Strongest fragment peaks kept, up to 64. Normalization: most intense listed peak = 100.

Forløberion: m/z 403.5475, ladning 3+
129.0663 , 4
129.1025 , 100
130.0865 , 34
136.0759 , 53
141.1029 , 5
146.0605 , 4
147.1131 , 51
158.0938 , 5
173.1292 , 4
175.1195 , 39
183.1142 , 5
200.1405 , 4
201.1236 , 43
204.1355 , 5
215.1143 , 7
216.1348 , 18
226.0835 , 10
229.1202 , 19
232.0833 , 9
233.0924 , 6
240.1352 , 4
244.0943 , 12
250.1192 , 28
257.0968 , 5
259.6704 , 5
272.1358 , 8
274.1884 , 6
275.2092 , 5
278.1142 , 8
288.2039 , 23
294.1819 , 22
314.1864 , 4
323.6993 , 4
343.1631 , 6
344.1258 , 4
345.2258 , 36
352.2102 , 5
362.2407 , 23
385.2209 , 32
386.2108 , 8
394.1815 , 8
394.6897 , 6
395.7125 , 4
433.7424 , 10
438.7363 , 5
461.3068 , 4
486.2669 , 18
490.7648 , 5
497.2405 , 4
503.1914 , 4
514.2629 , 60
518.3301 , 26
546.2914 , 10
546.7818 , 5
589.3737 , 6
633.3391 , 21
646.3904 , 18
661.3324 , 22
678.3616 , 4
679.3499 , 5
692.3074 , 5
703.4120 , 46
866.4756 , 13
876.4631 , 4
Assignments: 129.1025 y(1)-H2O, 136.0759 Imm-Y, 147.1131 y(1), 703.4120 y(8), 201.1236 a(2), 130.0865 y(1)-NH3, 518.3301 y(5), 362.2407 y(3), 229.1202 b(2), 646.3904 y(7), 866.4756 y(9), 433.7424 y(9)++, 278.1142 internal YGG, 589.3737 y(6), 343.1631 b(3), 352.2102 y(8)++, 275.2092 y(2), 259.6704 y(5)++, 490.7648 y(10)++, 323.6993 y(7)++, 461.3068 y(4)
Ranked matches: {"VENYGGAGVSKK": "almost certain"}
Modified residues: none
Elemental formula: C52H85N15O18
Calculated mass: 1207.6197 Da
Explained intensity: 49%
Source protein: Arylphorin subunit alpha (A0A8R2C8Y4)
Organism: Bombyx mori
Residues the ladder does not order: V1-E2

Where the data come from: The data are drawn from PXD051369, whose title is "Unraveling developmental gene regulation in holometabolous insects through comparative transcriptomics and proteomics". Source organism: Bombyx mori. Recorded for this sample: material: whole animal; time: pupa, day 3 post-pupation; stage: pupa. Digestion of the proteins employed trypsin. Note that the data were acquired on Orbitrap Exploris 480 with HCD fragmentation.